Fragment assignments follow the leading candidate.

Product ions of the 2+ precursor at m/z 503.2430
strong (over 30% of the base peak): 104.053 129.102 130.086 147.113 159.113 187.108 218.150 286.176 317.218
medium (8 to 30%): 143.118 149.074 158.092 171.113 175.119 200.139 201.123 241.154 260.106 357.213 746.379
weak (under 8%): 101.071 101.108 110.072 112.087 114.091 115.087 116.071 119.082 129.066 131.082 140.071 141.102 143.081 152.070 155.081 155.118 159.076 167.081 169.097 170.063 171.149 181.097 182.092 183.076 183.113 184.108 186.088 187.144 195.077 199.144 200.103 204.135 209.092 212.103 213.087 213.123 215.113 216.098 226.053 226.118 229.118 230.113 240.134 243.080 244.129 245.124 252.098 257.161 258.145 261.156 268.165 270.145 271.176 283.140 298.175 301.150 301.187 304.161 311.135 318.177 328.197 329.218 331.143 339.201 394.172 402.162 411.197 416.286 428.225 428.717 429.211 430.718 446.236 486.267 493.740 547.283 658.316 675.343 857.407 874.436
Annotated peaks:
* 101.071 = imm Q
* 101.108 = imm K
* 104.053 = imm M
* 129.102 = y1-18
* 130.086 = y1-17
* 147.113 = y1
* 243.080 = b2-17
* 244.129 = y2-17
* 260.106 = b2
* 261.156 = y2
* 301.150 = y3-17
* 318.177 = y3
* 331.143 = b3
* 428.225 = y4-18
* 428.717 = y8-18^2
* 429.211 = y4-17
* 446.236 = y4
* 547.283 = y5
* 658.316 = y6-17
* 675.343 = y6
* 746.379 = y7
* 857.407 = y8-17
* 874.436 = y8
Leading candidate: MQAQTQGNK
Reliability: 99%
Modifications: none; Chemical formula: C39H68N14O15S; Theoretical neutral mass: 1004.4709 Da; Intensity explained: 30%; Source protein: BMA-TOMM-40 (bma-tomm-40, A0A0K0J5D0); Organism: Brugia malayi; Measured neutral mass: 1004.471 Da; Order not fixed by the main ion series: none

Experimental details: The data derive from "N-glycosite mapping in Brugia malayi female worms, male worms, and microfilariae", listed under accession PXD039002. The sample was obtained from Brugia malayi. The sample: material: microfilariae; time: microfilariae; treatment: PNGase F deglycosylation in 18O water; extract: total tryptic peptides (no enrichment). Proteins were proteolysed with trypsin. Setup: Q Exactive, HCD.